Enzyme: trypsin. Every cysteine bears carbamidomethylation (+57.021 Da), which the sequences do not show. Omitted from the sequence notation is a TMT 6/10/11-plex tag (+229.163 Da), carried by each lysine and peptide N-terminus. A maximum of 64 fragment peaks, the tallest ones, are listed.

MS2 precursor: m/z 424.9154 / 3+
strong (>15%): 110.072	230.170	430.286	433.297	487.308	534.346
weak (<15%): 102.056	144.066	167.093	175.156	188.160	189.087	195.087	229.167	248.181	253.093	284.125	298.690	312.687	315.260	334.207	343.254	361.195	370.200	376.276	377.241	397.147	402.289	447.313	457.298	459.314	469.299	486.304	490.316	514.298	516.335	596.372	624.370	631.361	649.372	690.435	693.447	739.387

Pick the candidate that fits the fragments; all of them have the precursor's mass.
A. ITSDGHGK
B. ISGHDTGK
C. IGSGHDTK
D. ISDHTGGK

B fits best.

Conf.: very strong
Labelled peaks: 110.072: H immonium, 487.308: b3, 433.297: y2, 230.170: tag ion, 534.346: y3, 430.286: b2, 649.372: y4, 343.254: b1, 376.276: y1, 459.314: a3, 315.260: a1, 312.687: b4++, 469.299: b3-H2O, 370.200: b5++, 631.361: y4-H2O, 596.372: a4, 253.093: int(HD), 624.370: b4, 739.387: b5, 402.289: a2, 167.093: int(GH-CO), 516.335: y3-H2O, 397.147: int(SGHD), 195.087: int(GH), 361.195: b5-H2O++